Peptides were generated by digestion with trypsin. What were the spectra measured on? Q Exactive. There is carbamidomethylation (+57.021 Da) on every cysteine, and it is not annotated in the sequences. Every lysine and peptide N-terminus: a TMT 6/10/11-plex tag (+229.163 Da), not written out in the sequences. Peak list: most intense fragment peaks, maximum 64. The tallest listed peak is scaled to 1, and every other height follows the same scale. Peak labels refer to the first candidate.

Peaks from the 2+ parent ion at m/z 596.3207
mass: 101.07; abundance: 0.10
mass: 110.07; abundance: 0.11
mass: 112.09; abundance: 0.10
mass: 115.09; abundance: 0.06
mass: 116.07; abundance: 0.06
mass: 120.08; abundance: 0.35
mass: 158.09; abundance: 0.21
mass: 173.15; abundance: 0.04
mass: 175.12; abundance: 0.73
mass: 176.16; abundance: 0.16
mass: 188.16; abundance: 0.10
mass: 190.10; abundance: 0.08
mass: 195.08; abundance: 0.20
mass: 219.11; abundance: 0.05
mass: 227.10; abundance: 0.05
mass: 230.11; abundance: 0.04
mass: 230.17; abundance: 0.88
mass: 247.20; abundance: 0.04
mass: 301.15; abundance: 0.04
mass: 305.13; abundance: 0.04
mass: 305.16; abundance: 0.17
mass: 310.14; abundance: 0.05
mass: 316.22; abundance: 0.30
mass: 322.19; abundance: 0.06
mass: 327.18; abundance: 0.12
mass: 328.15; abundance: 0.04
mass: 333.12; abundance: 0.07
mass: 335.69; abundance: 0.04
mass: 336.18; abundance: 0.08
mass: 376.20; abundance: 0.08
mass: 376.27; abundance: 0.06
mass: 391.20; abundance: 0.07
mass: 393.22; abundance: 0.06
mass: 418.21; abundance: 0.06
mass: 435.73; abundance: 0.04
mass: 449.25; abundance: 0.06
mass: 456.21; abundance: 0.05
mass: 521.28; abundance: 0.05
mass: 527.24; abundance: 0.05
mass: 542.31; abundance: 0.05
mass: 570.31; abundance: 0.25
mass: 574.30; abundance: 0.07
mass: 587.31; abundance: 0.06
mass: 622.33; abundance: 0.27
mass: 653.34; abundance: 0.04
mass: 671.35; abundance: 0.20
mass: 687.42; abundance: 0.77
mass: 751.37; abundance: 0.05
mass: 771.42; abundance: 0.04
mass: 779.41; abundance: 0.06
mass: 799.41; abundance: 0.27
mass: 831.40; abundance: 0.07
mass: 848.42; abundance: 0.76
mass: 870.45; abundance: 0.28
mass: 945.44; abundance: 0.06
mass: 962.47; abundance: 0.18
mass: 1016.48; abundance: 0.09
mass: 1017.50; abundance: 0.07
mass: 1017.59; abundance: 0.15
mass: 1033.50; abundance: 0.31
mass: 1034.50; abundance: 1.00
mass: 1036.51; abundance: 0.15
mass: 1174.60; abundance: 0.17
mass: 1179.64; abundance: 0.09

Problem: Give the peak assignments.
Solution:
230.17,cleaved tag
848.42,y7+
175.12,y1+
120.08,immonium F
316.22,a1+
870.45,b6+
622.33,y5+
799.41,b5+
570.31,b3+
158.09,y1-NH3+
671.35,b4+
305.16,y2-NH3+
101.07,immonium Q
112.09,immonium R-NH3
831.40,y7-NH3+
393.22,y3+
587.31,prec-H2O++
322.19,y2+
227.10,PE internal
751.37,y6+
521.28,y4+
542.31,a3+
527.24,PETQA internal
456.21,PETQ internal
219.11,AF internal
310.14,PET-H2O internal
328.15,PET internal
771.42,a5+
230.11,TQ internal
301.15,TQA internal
653.34,b4-H2O+

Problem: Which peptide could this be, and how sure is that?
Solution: NPETQAFR
ID confidence: very strong, 99%

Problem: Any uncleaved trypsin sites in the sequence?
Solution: There are none.

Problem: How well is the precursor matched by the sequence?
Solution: With a calculated m/z of 596.3196, the error comes to +1.8 ppm.